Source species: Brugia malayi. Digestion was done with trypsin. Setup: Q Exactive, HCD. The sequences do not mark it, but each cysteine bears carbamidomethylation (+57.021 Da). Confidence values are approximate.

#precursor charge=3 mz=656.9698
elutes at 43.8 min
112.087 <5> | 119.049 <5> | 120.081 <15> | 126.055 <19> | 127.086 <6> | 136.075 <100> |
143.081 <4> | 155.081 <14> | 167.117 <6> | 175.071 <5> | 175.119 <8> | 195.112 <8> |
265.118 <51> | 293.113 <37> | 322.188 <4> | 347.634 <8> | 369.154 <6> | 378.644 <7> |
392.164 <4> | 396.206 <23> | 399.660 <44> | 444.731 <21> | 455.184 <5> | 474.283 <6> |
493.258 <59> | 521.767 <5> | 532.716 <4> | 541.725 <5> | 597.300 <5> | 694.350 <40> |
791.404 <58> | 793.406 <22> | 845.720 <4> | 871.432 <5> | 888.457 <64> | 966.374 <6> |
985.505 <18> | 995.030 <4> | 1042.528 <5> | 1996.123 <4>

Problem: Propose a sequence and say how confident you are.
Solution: YESSSTQGSGPPPPSSTFR (secure, 99%)

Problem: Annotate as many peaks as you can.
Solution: y1 at 175.119, y2 at 322.188, y5 at 597.300, y6 at 694.350, y7 at 791.404, y7(2+) at 396.206, y8 at 888.457, y8(2+) at 444.731, y9 at 985.505, y9(2+) at 493.258, y10 at 1042.528, y10(2+) at 521.767, b2 at 293.113, y8-NH3 at 871.432, b10-H2O at 966.374, a2 at 265.118, int. GP-CO at 127.086, int. GP at 155.081, int. PP-CO at 167.117, int. SS at 175.071, int. PP at 195.112, imm. R-NH3 at 112.087, imm. F at 120.081, imm. Y at 136.075

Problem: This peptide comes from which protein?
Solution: p27 (Q17173), residues 74 to 92 (shared; other genes: 1).